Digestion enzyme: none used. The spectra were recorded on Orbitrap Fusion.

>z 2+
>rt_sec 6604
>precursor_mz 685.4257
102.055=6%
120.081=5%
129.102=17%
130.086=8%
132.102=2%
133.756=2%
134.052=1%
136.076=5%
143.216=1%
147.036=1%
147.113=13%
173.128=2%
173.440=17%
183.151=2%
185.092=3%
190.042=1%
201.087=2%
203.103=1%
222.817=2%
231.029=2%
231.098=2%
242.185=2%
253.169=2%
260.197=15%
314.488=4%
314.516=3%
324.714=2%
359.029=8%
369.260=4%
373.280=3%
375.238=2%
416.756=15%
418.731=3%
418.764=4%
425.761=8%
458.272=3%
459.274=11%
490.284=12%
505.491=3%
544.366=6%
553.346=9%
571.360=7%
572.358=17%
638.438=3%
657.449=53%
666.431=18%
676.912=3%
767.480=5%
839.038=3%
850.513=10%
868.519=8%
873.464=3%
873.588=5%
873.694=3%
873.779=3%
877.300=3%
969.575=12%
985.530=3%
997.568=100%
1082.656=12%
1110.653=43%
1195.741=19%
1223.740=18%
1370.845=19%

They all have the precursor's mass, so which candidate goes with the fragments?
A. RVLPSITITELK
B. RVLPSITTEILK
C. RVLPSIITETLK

B. Matched b and y fragment ions: 9 for A, 11 for B and 8 for C.

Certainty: near certain
Ion assignments: immonium E (102.055), y1-H2O (129.102), y1-NH3 (130.086), y1 (147.113), int(PS) (185.092), int(TT) (203.103), int(TE) (231.098), y2-H2O (242.185), y2 (260.197), b6-H2O++ (324.714), b3 (369.260), y3 (373.280), b7-H2O++ (375.238), b8-H2O++ (425.761), b9-H2O++ (490.284), b5 (553.346), a6 (638.438), b6 (666.431), precursor-NH3++ (676.912), b7 (767.480), b8-H2O (850.513), b8 (868.519), a9 (969.575), b9 (997.568), a10 (1082.656), b10 (1110.653), y11-H2O (1195.741), b11 (1223.740)